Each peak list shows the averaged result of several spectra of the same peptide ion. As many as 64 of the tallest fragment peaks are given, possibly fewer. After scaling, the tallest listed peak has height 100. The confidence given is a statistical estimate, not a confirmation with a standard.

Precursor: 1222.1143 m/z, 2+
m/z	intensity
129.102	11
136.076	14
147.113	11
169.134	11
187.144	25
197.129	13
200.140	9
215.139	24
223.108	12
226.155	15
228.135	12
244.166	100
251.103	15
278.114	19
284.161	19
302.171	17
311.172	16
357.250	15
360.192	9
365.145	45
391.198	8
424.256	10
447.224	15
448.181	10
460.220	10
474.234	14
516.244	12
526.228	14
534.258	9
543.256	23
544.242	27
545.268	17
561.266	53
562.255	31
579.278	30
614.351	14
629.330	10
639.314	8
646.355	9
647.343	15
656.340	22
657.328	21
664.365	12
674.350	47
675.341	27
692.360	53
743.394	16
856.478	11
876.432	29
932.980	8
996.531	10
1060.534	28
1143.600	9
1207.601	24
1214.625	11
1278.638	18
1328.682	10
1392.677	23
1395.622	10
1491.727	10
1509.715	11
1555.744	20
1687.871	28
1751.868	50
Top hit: TISYNLPVYNAFGM[+15.9949]IEQEIPK
Match probability: 99%
Other possibilities: -
Mods: oxidation on M14
Theoretical neutral mass: 2442.2141 Da
Share of listed intensity explained: 80%
Interpreted peaks:
129.10: y1-H2O
136.08: immonium Y
147.11: y1
187.14: a2
197.13: b2-H2O
200.14: internal NL-CO
215.14: b2
223.11: internal SY-CO
226.16: y2-H2O
228.14: internal NL
244.17: y2
251.10: internal SY
278.11: internal YN
284.16: b3-H2O
302.17: b3
357.25: y3
360.19: internal PVY
365.15: internal SYN
391.20: internal YNL
424.26: internal NLPV
447.22: b4-H2O
474.23: internal PVYN
545.27: internal PVYNA
561.27: b5-H2O
562.26: b5-NH3
579.28: b5
614.35: y5
664.37: a6
674.35: b6-H2O
675.34: b6-NH3
692.36: b6
743.39: y6
856.48: y7
876.43: y15++
932.98: y16++
996.53: y9-CH4SO
1060.53: y9
1143.60: y10-CH4SO
1207.60: y10
1214.63: y11-CH4SO
1278.64: y11
1328.68: y12-CH4SO
1392.68: y12
1555.74: y13
1687.87: y15-CH4SO
1751.87: y15

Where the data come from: The sample is from Escherichia coli. Peptides were fragmented with HCD.